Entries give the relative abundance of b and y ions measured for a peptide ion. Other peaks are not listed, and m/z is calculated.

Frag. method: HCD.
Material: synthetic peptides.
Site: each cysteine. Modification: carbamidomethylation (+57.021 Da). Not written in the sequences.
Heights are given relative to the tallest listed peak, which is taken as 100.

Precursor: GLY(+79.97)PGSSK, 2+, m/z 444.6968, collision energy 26
147.113:2[y1] 171.113:20[b2] 234.145:3[y2] 321.177:4[y3]
359.644:5[y6^2] 378.198:6[y4] 414.142:48[b3] 416.186:9[y7^2]
475.251:100[y5] 718.281:54[y6]

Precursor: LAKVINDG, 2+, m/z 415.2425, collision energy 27
185.128:38[b2] 191.066:62[y2] 305.109:24[y3] 313.223:13[b3]
320.213:3[b6^2] 377.727:16[b7^2] 412.292:61[b4] 418.193:10[y4]
517.262:6[y5] 525.376:29[b5] 639.419:15[b6] 645.357:89[y6]
716.394:100[y7] 754.446:4[b7]

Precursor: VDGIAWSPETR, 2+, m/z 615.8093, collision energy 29
175.119:3[y1] 215.103:12[b2] 272.124:41[b3] 276.167:9[y2]
385.208:7[b4] 456.245:4[b5] 502.262:20[y4] 589.294:45[y5]
642.325:2[b6] 775.373:65[y6] 846.410:100[y7] 959.495:4[y8]
1016.516:13[y9] 1131.543:7[y10]

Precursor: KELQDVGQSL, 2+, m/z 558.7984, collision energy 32
132.102:51[y1] 219.134:100[y2] 258.145:9[b2] 307.661:3[b5^2]
347.193:3[y3] 371.229:12[b3] 385.706:4[b7^2] 404.214:2[y4]
493.251:6[b9^2] 499.287:12[b4] 503.282:5[y5] 614.314:45[b5]
713.383:49[b6] 770.404:26[b7] 898.463:43[b8] 985.495:9[b9]

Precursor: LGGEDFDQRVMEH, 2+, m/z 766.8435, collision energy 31
156.077:100[y1] 171.113:3[b2] 228.134:4[b3] 285.119:5[y2]
357.177:2[b4] 400.198:2[y6^2] 416.160:3[y3] 472.204:3[b5]
531.245:2[y8^2] 588.759:2[y9^2] 671.329:2[y5] 681.791:4[y11^2]
710.302:9[y12^2] 734.299:1[b7] 799.388:8[y6] 914.415:4[y7]
1018.459:2[b9] 1117.527:2[b10] 1248.568:4[b11] 1362.574:1[y11]
1419.596:2[y12]